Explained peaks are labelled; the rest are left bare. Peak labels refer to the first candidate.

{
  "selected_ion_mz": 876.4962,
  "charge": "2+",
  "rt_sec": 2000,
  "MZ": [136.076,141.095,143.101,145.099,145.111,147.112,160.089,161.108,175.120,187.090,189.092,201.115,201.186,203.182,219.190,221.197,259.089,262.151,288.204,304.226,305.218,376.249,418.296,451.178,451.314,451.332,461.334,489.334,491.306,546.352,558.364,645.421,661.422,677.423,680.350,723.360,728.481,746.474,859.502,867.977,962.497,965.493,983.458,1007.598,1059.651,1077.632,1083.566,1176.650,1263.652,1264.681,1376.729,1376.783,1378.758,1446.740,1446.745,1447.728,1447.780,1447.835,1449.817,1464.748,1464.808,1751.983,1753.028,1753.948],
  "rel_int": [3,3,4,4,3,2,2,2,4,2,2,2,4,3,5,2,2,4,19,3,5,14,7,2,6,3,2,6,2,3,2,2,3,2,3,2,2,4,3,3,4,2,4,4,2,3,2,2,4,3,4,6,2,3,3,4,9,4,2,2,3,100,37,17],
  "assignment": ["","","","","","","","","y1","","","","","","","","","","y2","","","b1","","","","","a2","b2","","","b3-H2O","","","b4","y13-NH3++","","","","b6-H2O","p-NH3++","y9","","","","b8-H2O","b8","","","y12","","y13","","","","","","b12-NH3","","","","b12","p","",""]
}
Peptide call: [iTRAQ8plex]-ALSTLSSISQGDLR, 0.99
Mods: an iTRAQ 8-plex tag on the N-terminus
Formula: C67[13C]7H130N21[15N]O26
Precursor error: +2.7 ppm
Bonds covered: 7 of 13

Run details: Organism of origin: Arachis hypogaea. Sample details: run type: fraction series; material: shell; extract: high-pH reversed-phase peptide fraction; itraq channels: mixed treatment conditions. The digestion used trypsin. The measurements were made on TripleTOF 5600.